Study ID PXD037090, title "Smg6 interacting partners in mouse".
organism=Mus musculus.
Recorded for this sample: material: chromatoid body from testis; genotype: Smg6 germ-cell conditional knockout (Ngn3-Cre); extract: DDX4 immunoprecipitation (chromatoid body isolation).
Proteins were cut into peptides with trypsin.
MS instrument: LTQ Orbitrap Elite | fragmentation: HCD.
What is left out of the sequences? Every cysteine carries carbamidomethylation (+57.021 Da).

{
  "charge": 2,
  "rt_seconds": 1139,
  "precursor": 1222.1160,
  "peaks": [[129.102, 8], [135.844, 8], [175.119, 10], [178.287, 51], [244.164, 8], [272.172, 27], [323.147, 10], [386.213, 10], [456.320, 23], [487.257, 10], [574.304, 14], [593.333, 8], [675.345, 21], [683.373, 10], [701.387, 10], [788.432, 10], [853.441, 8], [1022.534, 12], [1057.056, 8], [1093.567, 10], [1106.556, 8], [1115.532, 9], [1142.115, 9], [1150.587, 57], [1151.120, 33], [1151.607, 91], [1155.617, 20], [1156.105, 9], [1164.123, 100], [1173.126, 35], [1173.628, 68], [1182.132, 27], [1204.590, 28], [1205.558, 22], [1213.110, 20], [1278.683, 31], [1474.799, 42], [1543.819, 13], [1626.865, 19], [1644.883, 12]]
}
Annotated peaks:
| m/z | ion |
|---|---|
| 456.32 | y4 |
| 323.15 | b3 |
| 129.10 | y1-H2O |
| 1213.11 | prec-H2O 2+ |
Candidate: GQHMSEQFSQVNCLNKVPVLK
Conf.: uncertain
Measured neutral mass: 2442.217 Da